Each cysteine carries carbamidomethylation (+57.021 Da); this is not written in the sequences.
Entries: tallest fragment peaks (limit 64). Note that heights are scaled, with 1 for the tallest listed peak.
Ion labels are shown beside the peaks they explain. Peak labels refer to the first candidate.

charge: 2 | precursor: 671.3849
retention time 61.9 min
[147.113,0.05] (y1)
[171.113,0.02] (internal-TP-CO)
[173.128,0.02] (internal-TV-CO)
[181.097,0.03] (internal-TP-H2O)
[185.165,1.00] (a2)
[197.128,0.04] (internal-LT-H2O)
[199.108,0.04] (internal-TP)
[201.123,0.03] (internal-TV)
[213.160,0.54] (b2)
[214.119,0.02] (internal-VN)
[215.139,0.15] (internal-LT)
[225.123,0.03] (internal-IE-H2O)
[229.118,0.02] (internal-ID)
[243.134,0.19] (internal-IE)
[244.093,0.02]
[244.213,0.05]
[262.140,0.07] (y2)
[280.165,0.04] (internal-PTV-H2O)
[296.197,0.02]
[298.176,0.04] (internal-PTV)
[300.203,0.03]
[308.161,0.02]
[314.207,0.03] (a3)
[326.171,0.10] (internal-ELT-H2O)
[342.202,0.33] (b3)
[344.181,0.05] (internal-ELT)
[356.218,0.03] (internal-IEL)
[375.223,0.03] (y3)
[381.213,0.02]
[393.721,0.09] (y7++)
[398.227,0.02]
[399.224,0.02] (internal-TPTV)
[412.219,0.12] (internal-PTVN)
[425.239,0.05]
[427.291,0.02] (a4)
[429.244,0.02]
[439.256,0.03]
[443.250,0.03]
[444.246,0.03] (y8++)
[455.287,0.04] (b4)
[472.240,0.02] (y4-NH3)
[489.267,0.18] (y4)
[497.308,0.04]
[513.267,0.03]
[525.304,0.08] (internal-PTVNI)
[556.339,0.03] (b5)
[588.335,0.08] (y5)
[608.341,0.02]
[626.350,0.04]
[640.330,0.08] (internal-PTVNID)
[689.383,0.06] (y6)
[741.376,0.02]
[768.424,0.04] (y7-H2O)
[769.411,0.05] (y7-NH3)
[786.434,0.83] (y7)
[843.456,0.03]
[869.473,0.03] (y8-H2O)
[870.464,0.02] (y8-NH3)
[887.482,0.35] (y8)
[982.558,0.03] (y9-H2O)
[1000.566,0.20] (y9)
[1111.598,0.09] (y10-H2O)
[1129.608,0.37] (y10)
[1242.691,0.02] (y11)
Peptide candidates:
1. VIELTPTVNIDK: 0.99
Molecular formula: C60H104N14O20 | Mass error: +0.1 ppm | Bonds covered: 11 of 11 | Order not fixed by the main ion series: none

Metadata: The sample material stems from Entamoeba histolytica HM-1:IMSS. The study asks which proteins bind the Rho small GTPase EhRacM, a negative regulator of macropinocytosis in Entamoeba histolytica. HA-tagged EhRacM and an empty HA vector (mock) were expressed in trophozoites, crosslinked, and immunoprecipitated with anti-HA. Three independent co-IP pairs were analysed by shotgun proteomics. Experimental condition: strain: HM-1:IMSS; material: trophozoites; genotype: HA-EhRacM overexpression; treatment: DSP crosslinking; medium: BIS medium; extract: anti-HA co-immunoprecipitation eluate. Protein digestion was performed with trypsin. Spectrometer: Orbitrap Fusion Lumos.